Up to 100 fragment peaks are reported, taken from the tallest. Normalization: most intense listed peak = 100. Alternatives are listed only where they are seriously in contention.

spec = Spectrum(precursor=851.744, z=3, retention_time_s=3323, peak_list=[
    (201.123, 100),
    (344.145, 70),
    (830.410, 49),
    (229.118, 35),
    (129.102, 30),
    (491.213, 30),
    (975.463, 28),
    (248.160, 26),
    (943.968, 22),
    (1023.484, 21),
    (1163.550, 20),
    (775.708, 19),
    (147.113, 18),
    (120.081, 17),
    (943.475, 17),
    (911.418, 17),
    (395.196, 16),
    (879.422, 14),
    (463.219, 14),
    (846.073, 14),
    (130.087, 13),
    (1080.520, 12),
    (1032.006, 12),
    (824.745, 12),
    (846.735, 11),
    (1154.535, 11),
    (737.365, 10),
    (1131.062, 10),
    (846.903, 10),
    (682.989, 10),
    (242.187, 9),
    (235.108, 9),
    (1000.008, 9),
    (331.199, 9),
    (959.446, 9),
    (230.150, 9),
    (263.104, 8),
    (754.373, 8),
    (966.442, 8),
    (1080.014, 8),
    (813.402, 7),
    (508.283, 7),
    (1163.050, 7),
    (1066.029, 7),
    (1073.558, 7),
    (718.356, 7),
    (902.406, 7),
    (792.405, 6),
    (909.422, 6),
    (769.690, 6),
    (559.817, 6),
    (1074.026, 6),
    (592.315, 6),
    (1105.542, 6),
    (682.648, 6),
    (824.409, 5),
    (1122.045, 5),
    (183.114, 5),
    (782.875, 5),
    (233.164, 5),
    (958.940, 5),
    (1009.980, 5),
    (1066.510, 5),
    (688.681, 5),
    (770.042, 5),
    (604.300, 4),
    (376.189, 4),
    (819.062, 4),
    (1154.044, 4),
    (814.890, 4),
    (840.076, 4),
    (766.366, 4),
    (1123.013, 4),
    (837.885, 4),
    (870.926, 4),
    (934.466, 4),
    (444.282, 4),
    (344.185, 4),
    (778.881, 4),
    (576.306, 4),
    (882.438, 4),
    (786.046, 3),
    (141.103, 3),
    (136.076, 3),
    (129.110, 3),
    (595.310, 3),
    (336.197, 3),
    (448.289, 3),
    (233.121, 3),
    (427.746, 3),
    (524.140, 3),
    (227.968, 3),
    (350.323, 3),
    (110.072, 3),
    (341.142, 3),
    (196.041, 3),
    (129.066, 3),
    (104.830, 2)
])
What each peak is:
- 110.072: Imm-H
- 120.081: Imm-F
- 129.102: y1-H2O+
- 130.087: y1-NH3+
- 147.113: y1+
- 201.123: a2+
- 229.118: b2+
- 230.150: y2-H2O+
- 235.108: int DF-CO
- 242.187: int LK
- 248.160: y2+
- 263.104: int DF
- 331.199: y3-CH4SO+
- 344.145: b3+
- 376.189: int IDF
- 395.196: y3+
- 444.282: y4-CH4SO+
- 463.219: a4+
- 491.213: b4+
- 508.283: y4+
- 576.306: a5+
- 604.300: b5+
- 737.365: y17+++
- 766.366: y6+
- 775.708: y18+++
- 813.402: y19+++
- 830.410: prec-CH4SO+++
- 837.885: b13++
- 846.073: prec-NH3+++
- 846.903: y13++
- 879.422: y14-CH4SO++
- 902.406: y14-H2O++
- 911.418: y14++
- 958.940: b15++
- 959.446: b15++ 13C
- 975.463: y15++
- 1000.008: y16-CH4SO++
- 1023.484: b16++
- 1032.006: y16++
- 1080.014: b17++
- 1080.520: b17++ 13C
- 1105.542: y17++
- 1131.062: y18-CH4SO++
- 1154.044: y18-H2O++
- 1154.535: y18-NH3++
- 1163.050: y18++
Top hit: DIDFLKEEEHDRFLEEIM(+15.99)TK (prob. 0.99)
Modified residues: oxidation on M18; Elemental formula: C112H173N27O39S; Bond coverage: 14 of 19; Source protein: Inosine-5'-monophosphate dehydrogenase 2 (Impdh2, P24547); Stretches of unproven order: E8-F13

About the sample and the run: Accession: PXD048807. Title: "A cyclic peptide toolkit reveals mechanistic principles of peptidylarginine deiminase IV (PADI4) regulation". In terms of species, the sample is from Mus musculus. Recorded for this sample: strain: E14 mouse embryonic stem cells; material: cell lysate; genotype: stable expression of human PADI4; extract: cyclic peptide pull-down. Proteolysis was carried out with trypsin. Instrument: Q Exactive; fragmentation: HCD.